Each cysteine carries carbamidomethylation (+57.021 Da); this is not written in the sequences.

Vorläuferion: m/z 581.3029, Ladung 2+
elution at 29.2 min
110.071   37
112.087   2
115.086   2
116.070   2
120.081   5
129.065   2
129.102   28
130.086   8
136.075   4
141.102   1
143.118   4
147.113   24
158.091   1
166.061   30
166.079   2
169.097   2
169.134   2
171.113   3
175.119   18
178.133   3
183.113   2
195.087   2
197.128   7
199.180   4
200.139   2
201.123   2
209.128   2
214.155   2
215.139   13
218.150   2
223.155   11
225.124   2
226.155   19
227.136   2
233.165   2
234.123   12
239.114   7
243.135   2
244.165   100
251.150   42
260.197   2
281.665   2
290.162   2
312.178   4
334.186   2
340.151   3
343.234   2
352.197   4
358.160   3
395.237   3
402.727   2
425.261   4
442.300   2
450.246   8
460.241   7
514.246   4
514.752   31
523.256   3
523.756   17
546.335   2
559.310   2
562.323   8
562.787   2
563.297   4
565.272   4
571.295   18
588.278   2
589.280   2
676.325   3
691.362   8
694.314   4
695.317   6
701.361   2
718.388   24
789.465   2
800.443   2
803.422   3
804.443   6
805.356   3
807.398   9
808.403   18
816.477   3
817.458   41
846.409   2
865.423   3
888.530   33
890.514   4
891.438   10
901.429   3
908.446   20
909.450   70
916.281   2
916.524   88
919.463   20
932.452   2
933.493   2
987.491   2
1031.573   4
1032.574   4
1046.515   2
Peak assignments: 175.119 y1, 312.178 y2, 425.261 y3, 562.323 y4, 281.665 y4^2, 691.362 y5, 804.443 y6, 402.727 y6^2, 919.463 y7, 460.241 y7^2, 243.135 b2, 358.160 b3, 987.491 b8, 158.091 y1-17, 225.124 b2-18, 340.151 b3-18, 215.139 a2, 110.071 imm H, 112.087 imm R-17
Hits:
1. EIDLEHLHR (prob. 0.99)
PTMs: none | Elemental formula: C50H80N16O16 | Calculated monoisotopic mass: 1160.5938 Da | Intensity explained: 15% | Bonds covered: 7 of 8 | Precursor neutral mass: 1160.591 Da
Likely co-fragmented peptide: IHTLEDFQR (2+), giving 251.150 b2, 352.197 b3, 450.246 y3, 565.272 y4, 694.314 y5, 807.398 y6, 908.446 y7

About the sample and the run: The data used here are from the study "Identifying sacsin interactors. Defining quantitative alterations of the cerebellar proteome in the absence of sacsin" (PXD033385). The study covers Homo sapiens and Mus musculus. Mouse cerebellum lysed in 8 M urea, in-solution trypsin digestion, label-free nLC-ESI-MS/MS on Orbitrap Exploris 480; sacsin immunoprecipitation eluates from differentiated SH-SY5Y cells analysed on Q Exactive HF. The sample: strain: C57BL/6; material: cerebellum; genotype: wild type; extract: whole tissue lysate (8 M urea); method: Orbitrap Exploris 480. The proteins had been digested by trypsin. Method used for fragmentation: HCD.